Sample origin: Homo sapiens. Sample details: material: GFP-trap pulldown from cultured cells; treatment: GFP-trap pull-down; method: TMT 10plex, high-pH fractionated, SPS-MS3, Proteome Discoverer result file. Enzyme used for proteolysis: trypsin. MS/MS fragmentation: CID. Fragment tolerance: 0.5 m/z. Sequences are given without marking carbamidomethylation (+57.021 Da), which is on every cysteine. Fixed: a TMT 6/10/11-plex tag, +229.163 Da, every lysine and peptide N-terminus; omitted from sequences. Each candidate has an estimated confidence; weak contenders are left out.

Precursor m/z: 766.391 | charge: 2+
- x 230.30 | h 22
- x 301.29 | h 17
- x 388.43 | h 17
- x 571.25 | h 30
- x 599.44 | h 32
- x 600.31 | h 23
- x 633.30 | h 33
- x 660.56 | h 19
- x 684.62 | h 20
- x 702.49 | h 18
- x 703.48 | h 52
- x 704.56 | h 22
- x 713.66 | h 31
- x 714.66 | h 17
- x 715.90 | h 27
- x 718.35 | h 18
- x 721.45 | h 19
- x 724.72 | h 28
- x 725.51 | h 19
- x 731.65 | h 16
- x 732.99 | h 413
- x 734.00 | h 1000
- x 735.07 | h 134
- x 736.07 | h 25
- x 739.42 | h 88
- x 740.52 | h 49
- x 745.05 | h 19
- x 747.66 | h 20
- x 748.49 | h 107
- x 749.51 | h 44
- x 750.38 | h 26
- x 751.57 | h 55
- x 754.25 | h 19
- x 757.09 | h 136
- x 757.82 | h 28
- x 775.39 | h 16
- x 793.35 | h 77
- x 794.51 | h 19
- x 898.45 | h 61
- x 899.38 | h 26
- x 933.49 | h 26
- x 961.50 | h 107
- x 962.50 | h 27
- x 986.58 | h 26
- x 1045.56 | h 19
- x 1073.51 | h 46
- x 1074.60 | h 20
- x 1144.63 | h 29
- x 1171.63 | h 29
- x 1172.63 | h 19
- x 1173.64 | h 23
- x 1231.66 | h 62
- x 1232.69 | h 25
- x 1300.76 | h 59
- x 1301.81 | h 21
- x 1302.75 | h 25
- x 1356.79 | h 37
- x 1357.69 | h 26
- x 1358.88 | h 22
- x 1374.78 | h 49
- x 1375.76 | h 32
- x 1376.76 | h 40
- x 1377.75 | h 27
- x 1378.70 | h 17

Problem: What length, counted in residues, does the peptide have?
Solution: 13 residues in total.

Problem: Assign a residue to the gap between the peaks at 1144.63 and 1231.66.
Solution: The peaks are 87.03 apart, matching serine (S) with residue mass 87.03.

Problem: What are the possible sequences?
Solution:
- ASASSCPAPLEGR | 0.99

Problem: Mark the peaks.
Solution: 571.25 = y5; 633.30 = b5; 739.42 = y7; 740.52 = y7 iso1; 757.09 = precursor-H2O++; 775.39 = b6-H2O; 793.35 = b6; 794.51 = b6 iso1; 933.49 = a8; 961.50 = b8; 962.50 = b8 iso1; 986.58 = y9; 1073.51 = y10; 1074.60 = y10 iso1; 1144.63 = y11; 1171.63 = b10; 1172.63 = b10 iso1; 1231.66 = y12; 1232.69 = y12 iso1; 1300.76 = b11; 1301.81 = b11 iso1